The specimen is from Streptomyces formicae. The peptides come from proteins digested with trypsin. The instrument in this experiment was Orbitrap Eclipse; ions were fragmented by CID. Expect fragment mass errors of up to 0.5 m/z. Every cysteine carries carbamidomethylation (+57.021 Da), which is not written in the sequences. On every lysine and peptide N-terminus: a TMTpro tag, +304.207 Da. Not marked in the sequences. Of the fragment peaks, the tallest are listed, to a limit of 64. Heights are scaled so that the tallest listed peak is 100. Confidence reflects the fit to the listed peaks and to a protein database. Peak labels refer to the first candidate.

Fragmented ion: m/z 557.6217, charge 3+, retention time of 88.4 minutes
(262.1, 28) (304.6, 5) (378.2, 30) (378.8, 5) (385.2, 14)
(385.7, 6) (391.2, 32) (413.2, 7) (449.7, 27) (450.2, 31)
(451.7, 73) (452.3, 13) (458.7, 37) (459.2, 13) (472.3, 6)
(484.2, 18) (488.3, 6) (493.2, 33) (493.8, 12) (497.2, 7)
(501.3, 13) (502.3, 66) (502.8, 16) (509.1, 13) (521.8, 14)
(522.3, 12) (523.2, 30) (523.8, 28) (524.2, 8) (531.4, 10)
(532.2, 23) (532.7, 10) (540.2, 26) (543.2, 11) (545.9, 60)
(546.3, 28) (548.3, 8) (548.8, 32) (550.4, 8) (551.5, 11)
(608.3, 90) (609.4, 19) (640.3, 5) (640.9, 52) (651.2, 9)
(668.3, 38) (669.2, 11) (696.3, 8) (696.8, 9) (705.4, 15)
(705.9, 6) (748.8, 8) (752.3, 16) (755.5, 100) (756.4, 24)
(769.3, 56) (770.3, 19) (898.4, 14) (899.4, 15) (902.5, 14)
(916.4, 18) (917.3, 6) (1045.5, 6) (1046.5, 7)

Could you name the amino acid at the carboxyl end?
That is arginine (R).

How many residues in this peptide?
The peptide has 11 residues.

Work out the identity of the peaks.
b4 = 755.5; b3 = 608.3; b5++ = 451.7; b6++ = 502.3; y6 = 769.3; b8++ = 640.9; y5 = 668.3; y7++ = 458.7; b6-H2O++ = 493.2; y3 = 391.2; y2 = 262.1; y7-H2O++ = 449.7; b4 M+1 = 756.4; y8++ = 532.2; y6 M+1 = 770.3; b3 M+1 = 609.4; y7 = 916.4; y6-NH3 = 752.3; y7-NH3 = 899.4; b9++ = 705.4; y7-H2O = 898.4; b5 = 902.5; y6++ = 385.2; y5 M+1 = 669.2; b9-H2O++ = 696.3; b7-H2O++ = 550.4; b10++ = 748.8; y8-NH3 = 1046.5; y8-H2O = 1045.5; y7 M+1 = 917.3

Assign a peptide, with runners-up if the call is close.
GFVFFTNYESR
How sure: 99%

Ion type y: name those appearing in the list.
y2, y3, y5, y6, y7 and y8.

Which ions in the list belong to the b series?
b3, b4, b5, b6, b8, b9 and b10.

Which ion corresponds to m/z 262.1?
The identity of the m/z 262.1 peak is y2: the last 2 residues (SR), charge 1+.

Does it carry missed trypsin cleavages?
No missed cleavages.